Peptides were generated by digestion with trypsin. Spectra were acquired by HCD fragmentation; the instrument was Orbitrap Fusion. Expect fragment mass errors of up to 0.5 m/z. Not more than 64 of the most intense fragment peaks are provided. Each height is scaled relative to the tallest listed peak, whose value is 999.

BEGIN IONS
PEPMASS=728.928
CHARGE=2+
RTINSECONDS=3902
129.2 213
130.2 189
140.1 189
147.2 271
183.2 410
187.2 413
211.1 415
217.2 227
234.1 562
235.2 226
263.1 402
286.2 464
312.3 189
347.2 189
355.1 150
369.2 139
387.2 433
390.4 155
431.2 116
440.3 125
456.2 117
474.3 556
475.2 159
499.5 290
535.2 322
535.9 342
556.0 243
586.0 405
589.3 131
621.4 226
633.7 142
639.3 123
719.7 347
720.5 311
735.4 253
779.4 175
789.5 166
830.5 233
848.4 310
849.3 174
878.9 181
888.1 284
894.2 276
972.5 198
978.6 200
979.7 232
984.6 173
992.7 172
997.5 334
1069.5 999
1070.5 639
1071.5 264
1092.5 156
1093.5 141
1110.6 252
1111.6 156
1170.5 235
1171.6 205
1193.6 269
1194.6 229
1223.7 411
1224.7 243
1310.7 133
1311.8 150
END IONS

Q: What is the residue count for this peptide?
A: A total of 14 residues.

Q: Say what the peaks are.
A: y1-H2O 129.2, y1 147.2, y2-NH3 217.2, y2 234.1, y3 347.2, y5 589.3, p-H2O++ 719.7, y7 830.5, y9 972.5, b10 997.5, b11-H2O 1092.5, b11 1110.6, b11 iso1 1111.6, b12 1223.7, b12 iso1 1224.7, b13 1310.7

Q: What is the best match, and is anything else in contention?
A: GSLARAALQELLSK (98%)

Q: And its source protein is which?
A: Small ribosomal subunit protein eS25 (Rps25, P62852), residues 81 to 94.

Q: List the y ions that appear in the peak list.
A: y1, y2, y3, y5, y7 and y9.